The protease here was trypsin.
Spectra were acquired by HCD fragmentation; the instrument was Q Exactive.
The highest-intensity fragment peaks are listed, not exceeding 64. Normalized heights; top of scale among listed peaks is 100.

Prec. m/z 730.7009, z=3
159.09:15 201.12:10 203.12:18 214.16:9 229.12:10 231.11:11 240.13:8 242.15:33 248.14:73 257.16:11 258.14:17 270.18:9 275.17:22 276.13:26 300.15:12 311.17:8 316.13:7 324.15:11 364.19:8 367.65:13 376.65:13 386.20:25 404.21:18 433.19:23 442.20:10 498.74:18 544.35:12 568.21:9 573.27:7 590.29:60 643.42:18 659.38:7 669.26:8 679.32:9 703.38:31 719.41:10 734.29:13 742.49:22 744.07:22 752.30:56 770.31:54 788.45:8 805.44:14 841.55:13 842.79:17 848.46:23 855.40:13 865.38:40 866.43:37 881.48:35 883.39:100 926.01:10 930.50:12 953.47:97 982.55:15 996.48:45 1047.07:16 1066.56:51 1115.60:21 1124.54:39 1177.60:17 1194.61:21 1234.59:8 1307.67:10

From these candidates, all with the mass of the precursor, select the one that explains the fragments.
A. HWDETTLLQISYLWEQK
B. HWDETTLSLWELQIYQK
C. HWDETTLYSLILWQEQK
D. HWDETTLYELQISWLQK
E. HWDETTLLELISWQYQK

HWDETTLLQISYLWEQK, listed as A. For the b and y ions, the match counts are 17 for A, 7 for B, 8 for C, 7 for D and 10 for E.

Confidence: firm, 99%
Peak assignments:
y2 +QK	275.17
y3 +E	404.21
y4 +W	590.29
y5 +L	703.38
y6 +Y	866.43
y7 +S	953.47
y8 +I	1066.56
y9 +Q	1194.61
b2 +HW	324.15
b4 +DE	568.21
b5 +T	669.26
b6 +T	770.31
b7 +L	883.39
b7^2+	442.20
b8 +L	996.48
b8^2+	498.74
b9 +Q	1124.54
y2-H2O	257.16
y2-NH3	258.14
y3-H2O	386.20
y4-NH3	573.27
y9-NH3	1177.60
b6-H2O	752.30
b6-H2O^2+	376.65
b7-H2O	865.38
b7-H2O^2+	433.19
a7	855.40
int(IS)	201.12
int(LQ-CO)	214.16
int(LQ)	242.15
int(WE)	316.13
int(ISY)	364.19
imm(W)	159.09